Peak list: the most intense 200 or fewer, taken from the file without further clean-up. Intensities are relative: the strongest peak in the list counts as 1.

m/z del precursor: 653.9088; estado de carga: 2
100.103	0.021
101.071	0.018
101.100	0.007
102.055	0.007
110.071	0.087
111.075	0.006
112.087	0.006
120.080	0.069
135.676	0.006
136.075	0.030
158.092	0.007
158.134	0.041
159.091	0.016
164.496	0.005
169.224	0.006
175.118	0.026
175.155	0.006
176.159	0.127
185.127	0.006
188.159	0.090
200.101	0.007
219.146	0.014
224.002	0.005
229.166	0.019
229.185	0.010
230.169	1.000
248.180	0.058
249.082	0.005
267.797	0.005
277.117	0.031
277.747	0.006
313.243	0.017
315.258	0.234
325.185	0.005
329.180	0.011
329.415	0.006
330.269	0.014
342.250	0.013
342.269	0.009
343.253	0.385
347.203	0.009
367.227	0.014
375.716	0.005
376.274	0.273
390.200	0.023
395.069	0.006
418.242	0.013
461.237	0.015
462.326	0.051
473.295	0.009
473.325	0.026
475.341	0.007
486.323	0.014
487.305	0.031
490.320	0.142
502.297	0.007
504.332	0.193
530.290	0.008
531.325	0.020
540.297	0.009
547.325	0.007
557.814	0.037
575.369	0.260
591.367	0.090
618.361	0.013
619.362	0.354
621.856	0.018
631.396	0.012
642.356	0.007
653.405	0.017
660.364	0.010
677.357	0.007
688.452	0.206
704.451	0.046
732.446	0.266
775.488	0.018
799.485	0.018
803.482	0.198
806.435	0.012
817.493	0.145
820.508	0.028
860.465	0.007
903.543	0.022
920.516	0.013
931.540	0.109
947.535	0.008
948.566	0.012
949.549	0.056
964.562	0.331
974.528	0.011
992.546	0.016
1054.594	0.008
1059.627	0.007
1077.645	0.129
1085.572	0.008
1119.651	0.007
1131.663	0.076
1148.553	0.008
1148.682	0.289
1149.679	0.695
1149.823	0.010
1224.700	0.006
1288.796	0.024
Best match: (tmt)-LFELAQK(tmt) (very high, 99%)
Calculated monoisotopic mass: 1305.8062 Da; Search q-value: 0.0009; Measured neutral mass: 1305.803 Da; Residues the ladder does not order: none
Peak assignments: 230.169 [intact tag], 343.253 [b1+], 619.362 [b3+], 964.562 [y6+], 376.274 [y1+], 732.446 [b4+], 575.369 [y3+], 315.258 [a1+], 688.452 [y4+], 803.482 [b5+], 504.332 [y2+], 817.493 [y5+], 490.320 [b2+], 931.540 [b6+], 591.367 [a3+], 120.080 [immonium F], 462.326 [a2+], 704.451 [a4+], 487.305 [y2-NH3+], 277.117 [int(FE)], 390.200 [int(FEL)], 903.543 [a6+], 101.071 [immonium Q], 775.488 [a5+], 799.485 [y5-H2O+], 461.237 [int(FELA)], 486.323 [y2-H2O+], 947.535 [y6-NH3+], 200.101 [int(AQ)], 102.055 [immonium E], 185.127 [int(LA)]

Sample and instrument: The biological source of the sample is Nematostella vectensis. Conditions of this sample: material: decellularized mesoglea (extracellular matrix). Cleaved with trypsin. Note that the instrument was Q Exactive.